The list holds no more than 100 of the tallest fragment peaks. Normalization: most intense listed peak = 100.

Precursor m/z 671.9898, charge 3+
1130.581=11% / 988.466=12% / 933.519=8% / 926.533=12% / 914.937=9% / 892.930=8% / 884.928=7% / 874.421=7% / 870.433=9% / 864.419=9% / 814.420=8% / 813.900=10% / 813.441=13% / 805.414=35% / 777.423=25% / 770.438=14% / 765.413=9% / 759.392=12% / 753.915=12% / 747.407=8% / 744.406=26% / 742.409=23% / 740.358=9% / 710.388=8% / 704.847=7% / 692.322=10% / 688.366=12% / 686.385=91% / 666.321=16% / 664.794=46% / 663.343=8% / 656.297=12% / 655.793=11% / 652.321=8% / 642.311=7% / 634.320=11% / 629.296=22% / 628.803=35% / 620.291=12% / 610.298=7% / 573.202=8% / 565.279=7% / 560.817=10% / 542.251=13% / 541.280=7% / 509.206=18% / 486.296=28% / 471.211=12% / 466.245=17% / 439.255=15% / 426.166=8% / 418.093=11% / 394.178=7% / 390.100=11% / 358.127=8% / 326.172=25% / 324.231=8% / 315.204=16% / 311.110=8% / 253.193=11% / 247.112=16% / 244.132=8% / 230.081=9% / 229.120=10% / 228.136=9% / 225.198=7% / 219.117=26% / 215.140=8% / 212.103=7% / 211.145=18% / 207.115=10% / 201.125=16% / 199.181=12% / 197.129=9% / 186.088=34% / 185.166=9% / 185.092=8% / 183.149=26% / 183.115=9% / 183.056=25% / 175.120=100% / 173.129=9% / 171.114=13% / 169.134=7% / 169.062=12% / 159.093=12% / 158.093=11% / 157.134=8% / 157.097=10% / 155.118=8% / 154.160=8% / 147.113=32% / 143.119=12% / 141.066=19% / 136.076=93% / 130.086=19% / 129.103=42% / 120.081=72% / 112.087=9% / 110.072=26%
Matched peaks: 175.120 (y1), 686.385 (y6), 704.847 (y13++), 740.358 (y14++), 813.900 (y15++), 864.419 (y16++), 914.937 (y17++), 610.298 (y17+++), 186.088 (b2), 652.321 (y12-H2O++), 169.062 (b2-NH3), 988.466 (b10-NH3), 158.093 (a2), 666.321 (p-NH3+++), 112.087 (imm. R-NH3), 120.081 (imm. F)
ID: ANTTFASAIQIGDPVSIDR, carrying a calcium ion in place of two protons (+37.947 Da) at an undetermined site
Reliability: about even, 40%
Measured neutral mass: 2012.948 Da

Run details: Peptides were produced with trypsin as the protease. The data were collected using HCD fragmentation.